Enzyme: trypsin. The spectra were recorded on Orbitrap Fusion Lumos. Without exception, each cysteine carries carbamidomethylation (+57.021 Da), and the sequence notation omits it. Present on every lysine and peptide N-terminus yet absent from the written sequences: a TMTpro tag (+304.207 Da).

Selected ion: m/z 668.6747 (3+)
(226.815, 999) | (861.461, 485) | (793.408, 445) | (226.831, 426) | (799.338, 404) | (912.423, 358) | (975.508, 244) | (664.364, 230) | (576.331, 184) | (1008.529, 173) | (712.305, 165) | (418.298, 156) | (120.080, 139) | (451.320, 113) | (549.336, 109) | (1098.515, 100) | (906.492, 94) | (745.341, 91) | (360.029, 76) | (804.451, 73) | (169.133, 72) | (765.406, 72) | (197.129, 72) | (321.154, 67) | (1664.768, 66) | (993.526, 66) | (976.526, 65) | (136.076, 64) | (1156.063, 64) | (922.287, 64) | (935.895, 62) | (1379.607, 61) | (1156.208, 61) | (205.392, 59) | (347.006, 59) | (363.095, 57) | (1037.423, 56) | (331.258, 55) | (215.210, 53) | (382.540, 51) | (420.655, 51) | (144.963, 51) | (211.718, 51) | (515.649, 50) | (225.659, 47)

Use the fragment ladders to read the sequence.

Precursor m/z 668.6747, charge 3+, neutral mass 2003.002 Da.

Here is the y series, read from the C-terminus and starting from water plus a proton (19.018):
y(n) 712.305: +693.287 = a gap, not read here
y(n) 799.338: +87.033 = S
y(n) 912.423: +113.085 = L/I
y(n) 1098.515: +186.092 = possibly W, or S + V (order not shown)
Going from the last y ion to the whole peptide (MH+): 905.49 = a gap, not read here

Series: b; read from: N-terminus; start: a proton (1.007):
b1 418.298: +417.291 = L/I with the terminal +304.21
b2 549.336: +131.038 = M
b3 664.364: +115.028 = D
b4 793.408: +129.044 = E
b5 906.492: +113.084 = L/I
b6 993.526: +87.034 = S

The complement of y 912.423 lies 99.07 from b 993.526: V

Putting the steps together: LMDELSVLS[693.287 Da]. This is not a full sequence. Mass does not tell L from I, so L stands for either.

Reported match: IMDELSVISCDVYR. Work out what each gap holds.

- C(+57.02)DVYR: calculated 693.290, observed 693.287
Calculated mass 2003.003 Da; observed 2003.002 Da.

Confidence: very high, 99%
Explained peaks: 793.408 b4 | 799.338 y6 | 912.423 y7 | 975.508 b6-H2O | 664.364 b3 | 712.305 y5 | 418.298 b1 | 549.336 b2 | 1098.515 y9 | 906.492 b5 | 765.406 a4 | 321.154 y2-NH3 | 993.526 b6 | 136.076 imm. Y | 363.095 int SCD